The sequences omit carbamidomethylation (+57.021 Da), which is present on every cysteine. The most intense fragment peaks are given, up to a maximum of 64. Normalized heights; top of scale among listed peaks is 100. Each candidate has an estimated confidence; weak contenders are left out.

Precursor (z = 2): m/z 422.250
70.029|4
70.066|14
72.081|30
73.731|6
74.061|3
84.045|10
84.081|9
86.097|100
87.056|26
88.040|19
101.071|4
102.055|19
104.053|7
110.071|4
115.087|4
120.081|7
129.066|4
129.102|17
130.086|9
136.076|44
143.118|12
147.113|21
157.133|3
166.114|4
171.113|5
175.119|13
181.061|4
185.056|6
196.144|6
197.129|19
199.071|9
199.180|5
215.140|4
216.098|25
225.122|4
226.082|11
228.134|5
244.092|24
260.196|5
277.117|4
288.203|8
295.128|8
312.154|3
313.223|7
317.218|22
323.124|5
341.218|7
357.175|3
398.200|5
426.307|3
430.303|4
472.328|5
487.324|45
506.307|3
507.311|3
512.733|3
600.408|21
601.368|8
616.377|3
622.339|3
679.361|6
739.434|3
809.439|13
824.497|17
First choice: NEIGLGIK
ID confidence: 0.99
Modified residues: none
Explained intensity: 54%
Cleavages seen: 6 of 7
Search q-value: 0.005
Marked peaks: 84.045 [Imm-E-H2O] | 84.081 [Imm-K-NH3] | 86.097 [Imm-L/I] | 87.056 [a1] | 102.055 [Imm-E] | 129.102 [y1-H2O] | 130.086 [y1-NH3] | 143.118 [int. IG-CO] | 147.113 [y1] | 171.113 [int. IG] | 216.098 [a2] | 226.082 [b2-H2O] | 228.134 [int. GLG] | 244.092 [b2] | 260.196 [y2] | 317.218 [y3] | 341.218 [int. IGLG] | 357.175 [b3] | 430.303 [y4] | 487.324 [y5] | 600.408 [y6]

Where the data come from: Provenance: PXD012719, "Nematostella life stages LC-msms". Species: Nematostella vectensis. Protein digestion was performed with trypsin. The instrument used was Q Exactive. Processing: isotope clusters collapsed and converted to charge 1; other peaks left as measured.